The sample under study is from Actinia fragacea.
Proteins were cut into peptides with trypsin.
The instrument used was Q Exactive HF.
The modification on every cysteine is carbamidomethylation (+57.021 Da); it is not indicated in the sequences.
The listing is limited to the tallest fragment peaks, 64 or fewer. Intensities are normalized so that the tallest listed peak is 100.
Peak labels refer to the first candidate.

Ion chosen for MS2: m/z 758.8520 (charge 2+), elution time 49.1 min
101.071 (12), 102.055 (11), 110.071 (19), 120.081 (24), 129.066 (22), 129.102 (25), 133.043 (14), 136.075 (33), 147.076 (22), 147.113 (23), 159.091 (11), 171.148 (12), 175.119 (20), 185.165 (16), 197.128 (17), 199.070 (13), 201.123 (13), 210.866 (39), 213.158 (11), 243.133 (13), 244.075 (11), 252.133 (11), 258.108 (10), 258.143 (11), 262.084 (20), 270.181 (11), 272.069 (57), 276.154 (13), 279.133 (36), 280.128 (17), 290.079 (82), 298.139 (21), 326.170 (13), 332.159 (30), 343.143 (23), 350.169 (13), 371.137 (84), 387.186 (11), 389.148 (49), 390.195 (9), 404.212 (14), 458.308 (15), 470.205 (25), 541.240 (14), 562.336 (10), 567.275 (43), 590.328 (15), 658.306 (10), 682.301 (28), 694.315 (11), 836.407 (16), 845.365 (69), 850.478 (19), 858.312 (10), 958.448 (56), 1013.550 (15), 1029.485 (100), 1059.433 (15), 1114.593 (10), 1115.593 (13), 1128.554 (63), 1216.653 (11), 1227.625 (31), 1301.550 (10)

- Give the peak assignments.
  y1 = 147.113; y2 = 276.154; y3 = 404.212; y4 = 567.275; y5 = 682.301; y6 = 845.365; y7 = 958.448; y8 = 1029.485; y9 = 1128.554; y10 = 1227.625; b2 = 290.079; b3 = 389.148; y1-H2O = 129.102; y2-H2O = 258.143; y3-NH3 = 387.186; b2-H2O = 272.069; b3-H2O = 371.137; b4-H2O = 470.205; b5-H2O = 541.240; a1 = 102.055; a2 = 262.084; internal QE = 258.108; internal VVA = 270.181; Q immonium = 101.071; C(cam) immonium = 133.043; Y immonium = 136.075

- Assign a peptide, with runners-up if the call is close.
  ECVVALYDYQEK (99%)

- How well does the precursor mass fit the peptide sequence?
  Theoretical m/z 758.8530; mass error -1.4 ppm.